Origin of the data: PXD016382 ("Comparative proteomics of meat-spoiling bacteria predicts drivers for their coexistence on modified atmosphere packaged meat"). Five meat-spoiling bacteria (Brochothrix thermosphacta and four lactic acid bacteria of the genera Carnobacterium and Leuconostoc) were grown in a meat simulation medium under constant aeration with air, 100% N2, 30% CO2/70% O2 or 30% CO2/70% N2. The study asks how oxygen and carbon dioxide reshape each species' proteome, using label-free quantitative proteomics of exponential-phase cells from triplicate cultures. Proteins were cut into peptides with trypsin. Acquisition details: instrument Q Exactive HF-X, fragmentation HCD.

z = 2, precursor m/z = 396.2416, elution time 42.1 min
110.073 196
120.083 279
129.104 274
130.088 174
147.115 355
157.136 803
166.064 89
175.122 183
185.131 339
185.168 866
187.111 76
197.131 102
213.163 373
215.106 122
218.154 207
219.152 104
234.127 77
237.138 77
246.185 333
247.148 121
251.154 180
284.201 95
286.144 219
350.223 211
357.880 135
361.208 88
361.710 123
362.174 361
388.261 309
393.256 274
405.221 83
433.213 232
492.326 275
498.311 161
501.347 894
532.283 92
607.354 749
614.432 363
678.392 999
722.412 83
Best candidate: LADVFVK
Confidence in the match: 99%
Next best: none close
PTMs: none
Chemical formula: C38H62N8O10
Intensity explained: 55%
Source protein: ATP synthase subunit delta (atpH, A0A2R7ZYI1)
Location: 127-133
Measured neutral mass: 790.469 Da
Matched peaks:
m/z 120.083: immonium F
m/z 129.104: y1-H2O
m/z 130.088: y1-NH3
m/z 147.115: y1
m/z 157.136: a2
m/z 185.131: b2
m/z 187.111: DV-CO internal
m/z 215.106: DV internal
m/z 219.152: VF-CO internal
m/z 246.185: y2
m/z 247.148: VF internal
m/z 286.144: ADV internal
m/z 362.174: DVF internal
m/z 393.256: y3
m/z 433.213: ADVF internal
m/z 492.326: y4
m/z 607.354: y5
m/z 678.392: y6